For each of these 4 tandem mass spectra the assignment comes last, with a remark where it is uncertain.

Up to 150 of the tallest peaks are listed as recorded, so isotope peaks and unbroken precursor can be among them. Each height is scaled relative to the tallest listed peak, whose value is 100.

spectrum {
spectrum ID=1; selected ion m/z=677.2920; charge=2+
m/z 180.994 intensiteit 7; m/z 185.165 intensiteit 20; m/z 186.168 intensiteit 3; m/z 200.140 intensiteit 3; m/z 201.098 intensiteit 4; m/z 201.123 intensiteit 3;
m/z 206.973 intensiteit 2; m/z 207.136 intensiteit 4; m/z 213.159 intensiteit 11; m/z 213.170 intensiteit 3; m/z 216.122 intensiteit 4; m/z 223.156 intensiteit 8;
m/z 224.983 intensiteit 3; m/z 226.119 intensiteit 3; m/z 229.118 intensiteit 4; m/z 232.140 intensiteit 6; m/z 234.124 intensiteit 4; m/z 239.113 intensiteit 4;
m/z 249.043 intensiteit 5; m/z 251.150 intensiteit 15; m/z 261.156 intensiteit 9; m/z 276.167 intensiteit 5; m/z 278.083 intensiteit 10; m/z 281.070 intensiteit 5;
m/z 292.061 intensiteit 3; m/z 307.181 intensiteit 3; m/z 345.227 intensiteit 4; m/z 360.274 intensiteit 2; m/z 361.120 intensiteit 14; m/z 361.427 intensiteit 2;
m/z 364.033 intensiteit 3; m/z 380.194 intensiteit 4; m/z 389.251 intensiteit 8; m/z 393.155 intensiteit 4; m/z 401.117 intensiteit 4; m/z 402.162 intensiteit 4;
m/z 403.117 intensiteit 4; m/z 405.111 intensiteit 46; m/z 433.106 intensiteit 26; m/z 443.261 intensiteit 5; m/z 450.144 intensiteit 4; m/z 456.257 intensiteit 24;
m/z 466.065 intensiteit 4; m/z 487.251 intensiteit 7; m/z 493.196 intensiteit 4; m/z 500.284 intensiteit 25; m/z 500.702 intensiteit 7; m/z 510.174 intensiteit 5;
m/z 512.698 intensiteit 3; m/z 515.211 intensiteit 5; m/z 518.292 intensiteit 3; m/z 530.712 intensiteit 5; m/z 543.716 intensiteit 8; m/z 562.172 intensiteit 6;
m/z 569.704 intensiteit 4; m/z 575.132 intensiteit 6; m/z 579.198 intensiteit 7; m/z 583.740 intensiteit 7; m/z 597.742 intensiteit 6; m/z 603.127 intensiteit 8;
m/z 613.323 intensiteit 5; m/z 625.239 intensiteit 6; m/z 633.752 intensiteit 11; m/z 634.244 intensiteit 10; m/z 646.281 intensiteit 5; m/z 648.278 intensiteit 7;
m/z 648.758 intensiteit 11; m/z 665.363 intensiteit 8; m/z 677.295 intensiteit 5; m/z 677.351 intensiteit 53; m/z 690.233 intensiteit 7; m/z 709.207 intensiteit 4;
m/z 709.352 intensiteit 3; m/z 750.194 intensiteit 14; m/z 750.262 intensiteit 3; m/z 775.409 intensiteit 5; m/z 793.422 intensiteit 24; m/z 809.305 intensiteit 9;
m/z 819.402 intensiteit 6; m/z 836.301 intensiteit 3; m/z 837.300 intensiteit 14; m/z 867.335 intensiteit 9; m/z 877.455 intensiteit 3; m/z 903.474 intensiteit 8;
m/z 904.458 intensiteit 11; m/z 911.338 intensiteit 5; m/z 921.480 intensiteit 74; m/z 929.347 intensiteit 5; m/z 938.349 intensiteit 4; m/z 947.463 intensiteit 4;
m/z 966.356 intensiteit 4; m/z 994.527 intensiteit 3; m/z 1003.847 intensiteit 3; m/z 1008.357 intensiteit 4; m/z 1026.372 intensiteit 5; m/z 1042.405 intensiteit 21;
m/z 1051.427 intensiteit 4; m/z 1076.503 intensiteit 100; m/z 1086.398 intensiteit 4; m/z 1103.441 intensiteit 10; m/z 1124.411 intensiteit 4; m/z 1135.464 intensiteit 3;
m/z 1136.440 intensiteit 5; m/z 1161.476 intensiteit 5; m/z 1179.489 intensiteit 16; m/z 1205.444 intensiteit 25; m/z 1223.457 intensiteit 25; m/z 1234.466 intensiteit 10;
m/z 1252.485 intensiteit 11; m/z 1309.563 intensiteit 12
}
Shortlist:
1) IHEQQFELTR with an iron(III) ion in place of three protons (+52.911 Da) (unlocalised) [0.90]
Explained peaks:
276.167  y2
389.251  y3
518.292  y4
665.363  y5
793.422  y6
921.480  y7
1103.441  y8
251.150  b2
433.106  b3
836.301  b6
500.284  y4-H2O
775.409  y6-H2O
903.474  y7-H2O
904.458  y7-NH3
1086.398  y8-NH3
1223.457  y9-NH3
530.712  b8-H2O 2+
223.156  a2
405.111  a3
677.295  prec 2+

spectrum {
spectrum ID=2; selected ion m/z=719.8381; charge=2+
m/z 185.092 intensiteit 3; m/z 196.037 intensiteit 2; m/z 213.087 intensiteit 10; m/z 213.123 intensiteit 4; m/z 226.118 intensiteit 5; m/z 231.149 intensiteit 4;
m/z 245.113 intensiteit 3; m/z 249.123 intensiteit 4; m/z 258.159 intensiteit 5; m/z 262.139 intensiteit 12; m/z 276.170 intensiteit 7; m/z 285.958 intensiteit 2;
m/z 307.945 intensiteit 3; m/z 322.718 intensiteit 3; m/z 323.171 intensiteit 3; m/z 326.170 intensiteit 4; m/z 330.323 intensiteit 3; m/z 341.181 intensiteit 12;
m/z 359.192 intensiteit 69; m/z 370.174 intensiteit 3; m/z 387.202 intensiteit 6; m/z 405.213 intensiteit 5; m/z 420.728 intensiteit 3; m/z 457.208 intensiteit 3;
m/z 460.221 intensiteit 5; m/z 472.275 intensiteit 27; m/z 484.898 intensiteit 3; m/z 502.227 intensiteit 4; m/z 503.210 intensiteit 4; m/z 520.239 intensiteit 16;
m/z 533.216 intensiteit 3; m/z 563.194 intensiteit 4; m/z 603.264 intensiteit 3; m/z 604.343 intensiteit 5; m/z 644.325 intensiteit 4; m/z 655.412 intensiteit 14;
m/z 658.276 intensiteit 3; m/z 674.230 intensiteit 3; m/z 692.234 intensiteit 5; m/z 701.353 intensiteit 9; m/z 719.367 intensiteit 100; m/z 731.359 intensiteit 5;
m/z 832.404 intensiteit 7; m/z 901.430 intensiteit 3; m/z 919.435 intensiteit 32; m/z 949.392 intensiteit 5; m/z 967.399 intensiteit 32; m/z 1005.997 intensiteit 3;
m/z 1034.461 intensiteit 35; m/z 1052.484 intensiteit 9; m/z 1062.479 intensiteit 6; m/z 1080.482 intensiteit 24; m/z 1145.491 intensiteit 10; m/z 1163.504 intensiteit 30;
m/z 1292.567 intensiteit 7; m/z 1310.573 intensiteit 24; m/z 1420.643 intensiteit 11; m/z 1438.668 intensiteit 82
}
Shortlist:
1) KFEN(+0.98)STSGDLPDK [0.99]
Explained peaks:
262.139  y2
359.192  y3
472.275  y4
644.325  y6
731.359  y7
832.404  y8
919.435  y9
460.221  y9 2+
1034.461  y10
1163.504  y11
1310.573  y12
276.170  b2
405.213  b3
520.239  b4
967.399  b9
1080.482  b10
1292.567  b12
245.113  y2-NH3
341.181  y3-H2O
901.430  y9-H2O
1145.491  y11-H2O
258.159  b2-H2O
387.202  b3-H2O
502.227  b4-H2O
503.210  b4-NH3
949.392  b9-H2O
1062.479  b10-H2O
1052.484  a10
1438.668  prec
185.092  int. PD-CO
213.087  int. PD
326.170  int. DLP

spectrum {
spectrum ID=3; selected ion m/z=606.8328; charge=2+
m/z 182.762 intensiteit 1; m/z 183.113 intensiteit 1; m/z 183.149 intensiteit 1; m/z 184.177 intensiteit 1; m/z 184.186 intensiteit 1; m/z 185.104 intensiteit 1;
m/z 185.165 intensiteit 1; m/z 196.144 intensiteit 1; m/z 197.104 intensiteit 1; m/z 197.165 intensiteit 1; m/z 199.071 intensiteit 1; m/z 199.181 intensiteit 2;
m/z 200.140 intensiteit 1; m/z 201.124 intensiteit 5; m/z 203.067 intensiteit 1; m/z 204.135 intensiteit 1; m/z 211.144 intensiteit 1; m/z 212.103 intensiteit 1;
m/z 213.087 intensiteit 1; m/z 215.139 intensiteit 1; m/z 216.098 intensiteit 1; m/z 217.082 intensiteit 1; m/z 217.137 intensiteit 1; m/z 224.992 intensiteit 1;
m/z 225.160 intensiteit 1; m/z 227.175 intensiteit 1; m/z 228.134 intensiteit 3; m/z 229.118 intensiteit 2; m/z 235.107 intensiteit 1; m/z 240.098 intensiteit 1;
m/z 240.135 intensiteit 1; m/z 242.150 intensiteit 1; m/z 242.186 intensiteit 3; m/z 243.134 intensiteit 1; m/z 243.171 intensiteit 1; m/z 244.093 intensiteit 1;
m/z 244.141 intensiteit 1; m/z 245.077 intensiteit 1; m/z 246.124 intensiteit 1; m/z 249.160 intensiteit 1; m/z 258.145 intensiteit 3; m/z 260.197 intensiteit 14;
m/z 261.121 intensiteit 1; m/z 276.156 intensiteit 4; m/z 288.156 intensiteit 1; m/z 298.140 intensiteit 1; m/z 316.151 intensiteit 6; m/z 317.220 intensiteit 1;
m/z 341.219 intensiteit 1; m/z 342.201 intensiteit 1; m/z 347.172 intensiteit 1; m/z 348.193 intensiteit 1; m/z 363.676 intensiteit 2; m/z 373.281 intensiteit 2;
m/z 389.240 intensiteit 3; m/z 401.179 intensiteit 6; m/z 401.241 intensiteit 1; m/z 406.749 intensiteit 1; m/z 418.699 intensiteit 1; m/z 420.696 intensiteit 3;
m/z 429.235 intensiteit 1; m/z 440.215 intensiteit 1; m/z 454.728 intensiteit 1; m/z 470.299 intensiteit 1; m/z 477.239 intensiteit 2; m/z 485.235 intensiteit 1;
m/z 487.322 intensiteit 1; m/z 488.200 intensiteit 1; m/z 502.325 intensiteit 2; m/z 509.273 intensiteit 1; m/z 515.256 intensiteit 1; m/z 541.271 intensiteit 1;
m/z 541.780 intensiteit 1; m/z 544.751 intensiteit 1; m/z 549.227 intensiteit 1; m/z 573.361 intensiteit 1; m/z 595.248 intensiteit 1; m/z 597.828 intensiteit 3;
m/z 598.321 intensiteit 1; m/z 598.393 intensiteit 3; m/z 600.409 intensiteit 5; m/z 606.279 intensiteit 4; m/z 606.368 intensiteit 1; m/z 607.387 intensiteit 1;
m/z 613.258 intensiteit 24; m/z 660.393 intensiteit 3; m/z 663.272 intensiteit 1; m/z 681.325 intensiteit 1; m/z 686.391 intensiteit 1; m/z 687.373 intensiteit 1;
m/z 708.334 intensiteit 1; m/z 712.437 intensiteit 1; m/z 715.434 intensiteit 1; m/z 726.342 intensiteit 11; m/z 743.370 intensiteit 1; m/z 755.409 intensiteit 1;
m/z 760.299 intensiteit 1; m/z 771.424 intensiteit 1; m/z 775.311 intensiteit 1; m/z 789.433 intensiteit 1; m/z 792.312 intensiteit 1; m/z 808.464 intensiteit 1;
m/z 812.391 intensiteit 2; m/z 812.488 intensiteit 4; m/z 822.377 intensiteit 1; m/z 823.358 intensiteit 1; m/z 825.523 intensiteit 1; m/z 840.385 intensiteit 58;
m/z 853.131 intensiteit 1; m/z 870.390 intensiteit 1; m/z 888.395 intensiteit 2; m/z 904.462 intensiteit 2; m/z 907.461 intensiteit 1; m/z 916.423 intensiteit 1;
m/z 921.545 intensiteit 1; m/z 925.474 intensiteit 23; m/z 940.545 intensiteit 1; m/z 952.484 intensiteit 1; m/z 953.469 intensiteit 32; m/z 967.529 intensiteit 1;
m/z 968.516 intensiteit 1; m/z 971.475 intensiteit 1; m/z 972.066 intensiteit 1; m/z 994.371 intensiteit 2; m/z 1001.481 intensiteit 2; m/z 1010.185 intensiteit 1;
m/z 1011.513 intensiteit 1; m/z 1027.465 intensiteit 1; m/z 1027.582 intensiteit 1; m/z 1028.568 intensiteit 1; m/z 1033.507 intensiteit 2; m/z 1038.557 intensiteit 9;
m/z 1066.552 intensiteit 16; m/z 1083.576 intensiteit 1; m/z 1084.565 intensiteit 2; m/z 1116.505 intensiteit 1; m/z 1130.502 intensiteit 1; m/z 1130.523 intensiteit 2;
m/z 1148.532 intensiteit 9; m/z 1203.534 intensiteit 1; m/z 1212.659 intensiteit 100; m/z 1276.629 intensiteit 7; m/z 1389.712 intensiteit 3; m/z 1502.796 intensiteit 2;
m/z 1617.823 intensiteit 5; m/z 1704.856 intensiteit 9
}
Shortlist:
1) (+27.99)-RSEPDLNILK [0.50]
2) RS(+27.99)EPDLNILK [0.20]
The site of the modification is ambiguous.
Explained peaks (top candidate):
260.197  y2
373.281  y3
487.322  y4
600.409  y5
715.434  y6
812.488  y7
406.749  y7 2+
1028.568  y9
185.104  b1
401.179  b3
613.258  b5
726.342  b6
363.676  b6 2+
840.385  b7
420.696  b7 2+
953.469  b8
477.239  b8 2+
1066.552  b9
242.186  y2-H2O
243.171  y2-NH3
470.299  y4-NH3
595.248  b5-H2O
708.334  b6-H2O
822.377  b7-H2O
823.358  b7-NH3
244.141  a2
812.391  a7
925.474  a8
1038.557  a9
597.828  prec-H2O 2+
598.321  prec-NH3 2+
1212.659  prec
199.071  int. SE-H2O
199.181  int. IL-CO
200.140  int. LN-CO
201.124  int. DL-CO
213.087  int. PD
217.082  int. SE
227.175  int. IL
228.134  int. LN
229.118  int. DL
341.219  int. LNI
440.215  int. PDLN

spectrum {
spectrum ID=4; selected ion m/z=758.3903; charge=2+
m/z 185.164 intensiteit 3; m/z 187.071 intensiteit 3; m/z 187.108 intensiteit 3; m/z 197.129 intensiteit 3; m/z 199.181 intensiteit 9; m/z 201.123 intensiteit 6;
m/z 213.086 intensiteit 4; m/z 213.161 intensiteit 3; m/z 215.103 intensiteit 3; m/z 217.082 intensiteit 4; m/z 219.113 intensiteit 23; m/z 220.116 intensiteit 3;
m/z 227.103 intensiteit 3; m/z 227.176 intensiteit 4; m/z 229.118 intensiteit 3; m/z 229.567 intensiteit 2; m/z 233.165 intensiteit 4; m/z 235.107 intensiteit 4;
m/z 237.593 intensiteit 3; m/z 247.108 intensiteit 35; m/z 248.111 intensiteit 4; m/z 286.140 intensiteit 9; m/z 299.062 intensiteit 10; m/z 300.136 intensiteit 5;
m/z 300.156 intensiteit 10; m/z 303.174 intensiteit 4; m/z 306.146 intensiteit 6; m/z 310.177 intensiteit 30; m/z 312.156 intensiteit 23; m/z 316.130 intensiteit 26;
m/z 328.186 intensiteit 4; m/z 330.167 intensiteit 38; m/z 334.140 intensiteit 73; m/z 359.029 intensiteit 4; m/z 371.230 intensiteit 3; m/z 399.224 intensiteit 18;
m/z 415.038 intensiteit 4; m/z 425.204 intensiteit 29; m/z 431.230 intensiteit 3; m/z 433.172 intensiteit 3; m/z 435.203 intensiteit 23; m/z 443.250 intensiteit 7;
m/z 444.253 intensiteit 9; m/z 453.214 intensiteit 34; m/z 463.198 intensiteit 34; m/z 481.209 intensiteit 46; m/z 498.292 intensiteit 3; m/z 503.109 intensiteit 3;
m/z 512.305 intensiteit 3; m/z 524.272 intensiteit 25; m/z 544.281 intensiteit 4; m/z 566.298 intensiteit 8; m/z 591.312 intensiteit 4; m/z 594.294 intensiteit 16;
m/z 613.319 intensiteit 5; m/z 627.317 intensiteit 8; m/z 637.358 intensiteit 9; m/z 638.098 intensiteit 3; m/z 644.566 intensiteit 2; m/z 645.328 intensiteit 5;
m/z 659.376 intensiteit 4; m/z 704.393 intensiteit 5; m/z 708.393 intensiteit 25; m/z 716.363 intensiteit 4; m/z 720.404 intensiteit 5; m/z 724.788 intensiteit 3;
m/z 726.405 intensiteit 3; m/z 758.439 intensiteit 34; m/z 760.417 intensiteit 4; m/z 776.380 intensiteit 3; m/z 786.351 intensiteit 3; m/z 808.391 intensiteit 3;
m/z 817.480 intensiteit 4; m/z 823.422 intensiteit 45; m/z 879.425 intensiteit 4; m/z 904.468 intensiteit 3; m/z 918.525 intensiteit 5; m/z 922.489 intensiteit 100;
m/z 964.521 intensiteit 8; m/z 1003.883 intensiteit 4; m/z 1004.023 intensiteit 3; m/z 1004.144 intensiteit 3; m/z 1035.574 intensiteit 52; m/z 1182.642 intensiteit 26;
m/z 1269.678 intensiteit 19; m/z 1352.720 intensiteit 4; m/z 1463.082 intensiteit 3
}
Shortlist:
1) (+26.02)-YGSFIVDALVDYK [0.85]
Explained peaks:
310.177  y2
425.204  y3
524.272  y4
637.358  y5
708.393  y6
823.422  y7
922.489  y8
1035.574  y9
1182.642  y10
1269.678  y11
247.108  b2
334.140  b3
481.209  b4
594.294  b5
808.391  b7
879.425  b8
316.130  b3-H2O
463.198  b4-H2O
219.113  a2
306.146  a3
453.214  a4
566.298  a5
185.164  int. IV-CO
187.071  int. DA
187.108  int. VD-CO
213.161  int. IV
215.103  int. VD
235.107  int. SF
286.140  int. VDA
300.156  int. DAL
328.186  int. IVD
399.224  int. IVDA
220.116  a2 iso1
248.111  b2 iso1

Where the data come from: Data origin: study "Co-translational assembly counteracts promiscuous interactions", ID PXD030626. Sample source (organism): Saccharomyces cerevisiae. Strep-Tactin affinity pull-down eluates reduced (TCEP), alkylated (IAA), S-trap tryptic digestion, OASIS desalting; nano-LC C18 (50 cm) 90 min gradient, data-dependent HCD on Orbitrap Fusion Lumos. Peptides were generated by digestion with trypsin. For these measurements the instrument was Orbitrap Fusion Lumos. Note that fragments of known charge are reported as if singly charged.